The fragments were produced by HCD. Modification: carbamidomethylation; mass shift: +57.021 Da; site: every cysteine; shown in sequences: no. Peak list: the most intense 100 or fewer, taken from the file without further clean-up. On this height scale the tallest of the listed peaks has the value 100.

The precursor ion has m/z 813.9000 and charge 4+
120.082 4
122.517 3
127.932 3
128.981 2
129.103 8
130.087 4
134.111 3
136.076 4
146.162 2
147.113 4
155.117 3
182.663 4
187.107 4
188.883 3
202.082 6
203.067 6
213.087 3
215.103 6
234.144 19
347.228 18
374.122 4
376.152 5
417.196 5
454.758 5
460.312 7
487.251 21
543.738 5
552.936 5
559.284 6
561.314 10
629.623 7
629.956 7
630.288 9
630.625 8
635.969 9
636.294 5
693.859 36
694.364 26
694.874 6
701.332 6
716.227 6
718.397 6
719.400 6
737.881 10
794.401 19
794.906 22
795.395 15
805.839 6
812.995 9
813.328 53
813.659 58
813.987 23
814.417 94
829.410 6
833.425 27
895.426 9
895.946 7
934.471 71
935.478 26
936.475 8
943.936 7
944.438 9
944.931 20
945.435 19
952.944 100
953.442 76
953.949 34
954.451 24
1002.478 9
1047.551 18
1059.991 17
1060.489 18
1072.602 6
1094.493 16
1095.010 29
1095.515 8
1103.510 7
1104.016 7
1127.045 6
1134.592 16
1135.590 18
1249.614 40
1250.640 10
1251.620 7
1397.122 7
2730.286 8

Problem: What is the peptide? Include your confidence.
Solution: RKFEPHLYSLDSNSDDVDSLTDEEILSK (0.90)

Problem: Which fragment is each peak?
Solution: y1 (147.113) | y2 (234.144) | y3 (347.228) | y4 (460.312) | y6 (718.397) | y7 (833.425) | y8 (934.471) | y9 (1047.551) | y10 (1134.592) | y11 (1249.614) | b4 (561.314) | b7²⁺ (454.758) | b11²⁺ (693.859) | b13²⁺ (794.401) | b15²⁺ (895.426) | b16²⁺ (952.944) | b17²⁺ (1002.478) | b18²⁺ (1059.991) | b19²⁺ (1103.510) | b24²⁺ (1397.122) | y1-H2O (129.103) | y1-NH3 (130.087) | y10-NH3²⁺ (559.284) | b14-NH3²⁺ (829.410) | b16-H2O²⁺ (943.936) | b16-NH3²⁺ (944.438) | b19-H2O²⁺ (1094.493) | internal DV-CO (187.107) | internal SN (202.082) | internal DS (203.067) | internal DV (215.103) | internal DEE (374.122) | internal DSLT (417.196) | Imm-F (120.082) | Imm-Y (136.076) | b11²⁺+i (694.364) | b13²⁺+i (794.906) | y8+i (935.478) | y8+2i (936.475) | b16²⁺+i (953.442) | b16²⁺+2i (953.949) | b16²⁺+3i (954.451) | b18²⁺+i (1060.489) | b19²⁺+i (1104.016) | y10+i (1135.590)

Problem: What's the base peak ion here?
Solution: mz=952.944; ion=b16²⁺; description=the first 16 residues (RKFEPHLYSLDSNSDD), charge 2+

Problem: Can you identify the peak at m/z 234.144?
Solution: m/z 234.144 is identified as y2, representing the last 2 residues (SK), charge 1+.

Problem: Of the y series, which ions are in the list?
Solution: y1, y2, y3, y4, y6, y7, y8, y9, y10 and y11.

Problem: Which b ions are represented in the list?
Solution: b4, b7, b11, b13, b15, b16, b17, b18, b19 and b24.